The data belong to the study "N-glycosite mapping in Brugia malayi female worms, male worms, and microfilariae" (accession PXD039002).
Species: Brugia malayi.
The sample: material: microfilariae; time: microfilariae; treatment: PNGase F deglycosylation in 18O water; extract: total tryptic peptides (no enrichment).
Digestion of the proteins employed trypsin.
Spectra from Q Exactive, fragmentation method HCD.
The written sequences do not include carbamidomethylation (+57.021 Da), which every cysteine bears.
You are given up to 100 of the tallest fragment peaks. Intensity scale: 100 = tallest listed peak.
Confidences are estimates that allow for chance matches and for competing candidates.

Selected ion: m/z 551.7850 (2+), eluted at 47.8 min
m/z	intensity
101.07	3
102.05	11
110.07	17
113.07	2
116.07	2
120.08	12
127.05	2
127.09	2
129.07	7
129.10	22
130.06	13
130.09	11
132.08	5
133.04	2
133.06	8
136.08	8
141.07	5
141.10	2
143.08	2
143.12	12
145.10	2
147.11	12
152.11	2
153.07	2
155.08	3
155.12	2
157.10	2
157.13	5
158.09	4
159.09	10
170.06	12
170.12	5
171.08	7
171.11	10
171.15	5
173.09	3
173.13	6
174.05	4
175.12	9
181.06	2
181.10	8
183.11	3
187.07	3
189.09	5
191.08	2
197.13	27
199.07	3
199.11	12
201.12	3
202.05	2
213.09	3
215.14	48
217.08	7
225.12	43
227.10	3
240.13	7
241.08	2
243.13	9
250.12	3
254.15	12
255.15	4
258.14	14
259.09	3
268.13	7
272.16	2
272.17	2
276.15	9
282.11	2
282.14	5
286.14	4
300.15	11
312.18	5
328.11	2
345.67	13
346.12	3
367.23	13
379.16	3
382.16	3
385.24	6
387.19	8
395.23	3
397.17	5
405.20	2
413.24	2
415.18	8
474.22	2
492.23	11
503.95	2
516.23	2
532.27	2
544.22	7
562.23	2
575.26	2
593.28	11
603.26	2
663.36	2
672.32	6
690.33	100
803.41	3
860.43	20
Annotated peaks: y6 at 690.33 | a2 at 215.14 | b2-18 at 225.12 | y1-18 at 129.10 | y8 at 860.43 | y2-18 at 258.14 | y6^2 at 345.67 | y1 at 147.11 | internal PT at 199.11 | internal LG-28 at 143.12 | b3 at 300.15 | a1 at 102.05 | y1-17 at 130.09 | y4 at 492.23 | y5 at 593.28 | internal LG at 171.11 | b2 at 243.13 | y2 at 276.15 | y3-18 at 387.19 | internal PTSE at 415.18 | internal PT-18 at 181.10 | internal SE at 217.08 | internal PTS-18 at 268.13 | internal PTSEE at 544.22 | internal TS-18 at 171.08 | y6-18 at 672.32 | a4 at 385.24 | internal TS at 189.09 | b3-18 at 282.14 | internal PTS at 286.14 | b4-18 at 395.23 | internal SEE at 346.12 | internal SE-18 at 199.07 | internal EE at 259.09 | y7 at 803.41 | y3 at 405.20 | y5-18 at 575.26 | a3 at 272.16 | y4-18 at 474.22 | b4 at 413.24 | internal SEE-18 at 328.11 | internal EE-18 at 241.08
Leading candidate: ELGLPTSEEK
Estimated probability: 99%
Close rivals: none
PTMs: none
Formula: C47H79N11O19
Monoisotopic mass: 1101.5554 Da
Error: +0.1 ppm
Backbone bonds with an ion: 8 of 9
Measured neutral mass: 1101.555 Da
Order taken from the database: E1-L2